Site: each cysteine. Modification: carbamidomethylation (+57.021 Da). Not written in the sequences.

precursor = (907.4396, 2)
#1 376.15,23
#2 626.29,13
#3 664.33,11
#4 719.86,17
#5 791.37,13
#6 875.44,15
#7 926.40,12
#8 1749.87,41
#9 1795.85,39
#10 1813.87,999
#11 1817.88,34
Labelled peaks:
1813.87 → prec
376.15 → b3
719.86 → y14^2
875.44 → prec-CH4SO^2
791.37 → b7-CH4SO
626.29 → b5
926.40 → b8
Peptide: M[Oxidation]DIIHDNAADLSALNGK
Probability correct: 0.60
Observed mass: 1812.865 Da

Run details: Sample origin: Akkermansia muciniphila ATCC BAA-835. Sample conditions: strain: ATCC BAA-835; treatment: monoculture; medium: BHI base medium; material: cell pellet; time: 24 h. The proteins had been digested by trypsin. Instrument: timsTOF Pro.